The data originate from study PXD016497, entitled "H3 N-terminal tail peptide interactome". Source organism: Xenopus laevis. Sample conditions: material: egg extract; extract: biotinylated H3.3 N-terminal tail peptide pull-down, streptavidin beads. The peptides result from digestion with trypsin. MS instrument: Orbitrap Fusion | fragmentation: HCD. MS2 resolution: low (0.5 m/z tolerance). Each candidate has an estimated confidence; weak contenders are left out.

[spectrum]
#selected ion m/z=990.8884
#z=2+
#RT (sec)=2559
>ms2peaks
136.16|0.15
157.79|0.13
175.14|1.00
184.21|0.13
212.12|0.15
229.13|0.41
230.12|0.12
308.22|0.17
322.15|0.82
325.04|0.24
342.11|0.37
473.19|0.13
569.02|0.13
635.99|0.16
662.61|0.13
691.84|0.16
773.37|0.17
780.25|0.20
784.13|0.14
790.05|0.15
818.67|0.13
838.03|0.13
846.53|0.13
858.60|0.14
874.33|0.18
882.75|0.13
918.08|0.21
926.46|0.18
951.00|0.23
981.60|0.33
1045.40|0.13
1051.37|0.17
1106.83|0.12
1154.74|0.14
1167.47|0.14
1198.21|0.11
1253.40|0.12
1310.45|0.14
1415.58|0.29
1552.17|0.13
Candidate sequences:
1. NNLSENEEDYHYC[+47.9847]FR | fairly confident
PTMs: trioxidation on C13
Monoisotopic mass: 1979.7592 Da
Explained intensity: 49%
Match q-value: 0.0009
Ions assigned: y1 +R (175.14), y2 +F (322.15), y3 +C[+47.9847] (473.19), y5 +HY (773.37), y7 +DY (1051.37), b2 +NN (229.13), b3 +L (342.11), b9 (1045.40), b2-17 (212.12), b3-17 (325.04), precursor-18^2 (981.60), Y immonium (136.16)